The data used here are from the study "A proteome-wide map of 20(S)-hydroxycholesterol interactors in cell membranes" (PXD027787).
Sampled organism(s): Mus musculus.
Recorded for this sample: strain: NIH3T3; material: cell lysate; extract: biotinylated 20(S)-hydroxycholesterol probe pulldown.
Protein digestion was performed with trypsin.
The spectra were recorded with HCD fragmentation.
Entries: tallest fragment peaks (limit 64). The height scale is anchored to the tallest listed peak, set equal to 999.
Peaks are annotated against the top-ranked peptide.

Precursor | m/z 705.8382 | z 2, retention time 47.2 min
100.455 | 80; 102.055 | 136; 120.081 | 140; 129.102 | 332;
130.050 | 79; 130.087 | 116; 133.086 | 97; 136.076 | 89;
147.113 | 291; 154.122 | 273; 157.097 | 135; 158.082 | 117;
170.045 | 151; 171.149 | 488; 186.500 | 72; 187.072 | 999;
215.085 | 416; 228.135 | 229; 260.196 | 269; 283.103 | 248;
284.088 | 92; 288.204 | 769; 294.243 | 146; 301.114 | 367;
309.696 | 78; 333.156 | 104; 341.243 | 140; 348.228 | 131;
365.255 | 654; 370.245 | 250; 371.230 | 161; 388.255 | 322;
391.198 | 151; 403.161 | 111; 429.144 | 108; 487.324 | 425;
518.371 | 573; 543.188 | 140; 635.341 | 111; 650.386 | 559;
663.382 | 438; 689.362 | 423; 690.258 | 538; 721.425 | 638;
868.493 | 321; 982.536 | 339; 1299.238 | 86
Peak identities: 147.113 y1+ +K, 260.196 y2+ +I, 388.255 y3+ +Q, 487.324 y4+ +V, 650.386 y5+ +Y, 721.425 y6+ +A, 868.493 y7+ +F, 982.536 y8+ +N, 429.144 b4+, 543.188 b5+ +N, 690.258 b6+ +F, 129.102 y1-H2O+, 130.087 y1-NH3+, 370.245 y3-H2O+, 371.230 y3-NH3+, 215.085 a2+, 283.103 internal GEN-H2O, 301.114 internal GEN, 333.156 internal NFA, 391.198 internal YVQ, 102.055 immonium E, 120.081 immonium F, 136.076 immonium Y
Top hit: C[Pyro-carbamidomethyl]VGENFAYVQIK (leaning)
Neutral mass: 1409.662 Da